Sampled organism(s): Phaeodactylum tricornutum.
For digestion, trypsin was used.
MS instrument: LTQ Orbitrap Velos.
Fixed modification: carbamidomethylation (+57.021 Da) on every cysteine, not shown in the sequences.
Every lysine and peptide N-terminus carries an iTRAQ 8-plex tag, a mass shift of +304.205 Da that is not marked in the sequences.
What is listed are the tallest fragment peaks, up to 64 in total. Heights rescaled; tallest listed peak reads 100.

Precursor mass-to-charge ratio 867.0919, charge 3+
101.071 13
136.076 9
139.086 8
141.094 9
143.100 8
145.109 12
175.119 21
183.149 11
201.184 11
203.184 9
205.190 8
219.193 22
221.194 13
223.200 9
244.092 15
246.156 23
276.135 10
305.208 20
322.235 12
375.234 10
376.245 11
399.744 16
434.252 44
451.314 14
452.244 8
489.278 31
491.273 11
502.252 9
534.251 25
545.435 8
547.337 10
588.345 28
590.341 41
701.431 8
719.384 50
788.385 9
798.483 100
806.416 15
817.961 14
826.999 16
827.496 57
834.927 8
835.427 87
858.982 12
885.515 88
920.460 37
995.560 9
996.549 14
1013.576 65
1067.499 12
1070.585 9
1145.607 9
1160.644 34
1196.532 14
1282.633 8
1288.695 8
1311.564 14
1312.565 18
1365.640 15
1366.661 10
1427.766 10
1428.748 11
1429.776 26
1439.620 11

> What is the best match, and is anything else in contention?
EGVESNM[Oxidation]EDQFQSPIVNSLR, probability 0.99

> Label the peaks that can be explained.
175.119 (y1) | 375.234 (y3) | 489.278 (y4) | 588.345 (y5) | 701.431 (y6) | 798.483 (y7) | 399.744 (y7++) | 885.515 (y8) | 1013.576 (y9) | 1160.644 (y10) | 1288.695 (y11) | 434.252 (b1) | 491.273 (b2) | 590.341 (b3) | 719.384 (b4) | 806.416 (b5) | 920.460 (b6) | 1067.499 (b7) | 1196.532 (b8) | 1311.564 (b9) | 1439.620 (b10) | 995.560 (y9-H2O) | 996.549 (y9-NH3) | 244.092 (int. DQ) | 276.135 (int. QF) | 101.071 (Imm-Q) | 1312.565 (b9 isotope)

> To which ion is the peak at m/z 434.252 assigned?
Ion b1 is the peak at m/z 434.252: the first residue (E), charge 1+.

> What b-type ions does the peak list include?
b1, b2, b3, b4, b5, b6, b7, b8, b9 and b10.

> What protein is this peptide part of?
4-hydroxy-3-methylbut-2-enyl diphosphate reductase (IDS, B6DX97), residues 73 to 92 (shared; other genes: 1).